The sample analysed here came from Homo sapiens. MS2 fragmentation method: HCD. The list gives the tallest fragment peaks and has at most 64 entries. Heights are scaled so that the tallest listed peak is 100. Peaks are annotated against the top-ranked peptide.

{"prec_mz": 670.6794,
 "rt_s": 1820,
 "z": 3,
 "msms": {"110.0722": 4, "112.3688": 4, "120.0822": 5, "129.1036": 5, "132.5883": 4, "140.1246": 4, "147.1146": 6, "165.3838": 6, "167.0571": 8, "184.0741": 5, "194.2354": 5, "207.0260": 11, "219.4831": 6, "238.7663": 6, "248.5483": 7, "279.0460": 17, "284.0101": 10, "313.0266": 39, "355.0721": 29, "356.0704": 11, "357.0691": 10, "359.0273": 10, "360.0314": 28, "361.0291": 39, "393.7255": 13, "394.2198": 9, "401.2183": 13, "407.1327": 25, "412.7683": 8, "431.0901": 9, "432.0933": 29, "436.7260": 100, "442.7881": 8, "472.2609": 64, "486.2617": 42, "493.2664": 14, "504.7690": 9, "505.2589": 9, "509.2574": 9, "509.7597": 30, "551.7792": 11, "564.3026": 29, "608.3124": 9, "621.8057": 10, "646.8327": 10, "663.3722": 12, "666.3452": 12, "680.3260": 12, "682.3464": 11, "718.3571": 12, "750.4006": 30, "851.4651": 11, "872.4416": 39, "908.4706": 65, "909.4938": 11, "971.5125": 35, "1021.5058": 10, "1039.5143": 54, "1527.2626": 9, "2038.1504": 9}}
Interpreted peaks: 110.0722 = imm H | 129.1036 = y1-H2O | 147.1146 = y1 | 436.7260 = b9²⁺ | 486.2617 = b10²⁺ | 493.2664 = y5 | 551.7792 = b11²⁺ | 564.3026 = y6 | 621.8057 = b13-H2O²⁺ | 646.8327 = y14²⁺ | 663.3722 = y7 | 718.3571 = b7 | 750.4006 = y8 | 872.4416 = b9 | 908.4706 = y10 | 971.5125 = b10 | 1021.5058 = y11-H2O | 1039.5143 = y11
Candidates: {"HLVHGSSPGVMGTSVATSASK": "90%"}
Elemental formula: C84H140N26O29S
Calculated mass: 2009.0000 Da
Backbone bonds with an ion: 9 of 20
Organism: Homo sapiens
Precursor neutral mass: 2009.016 Da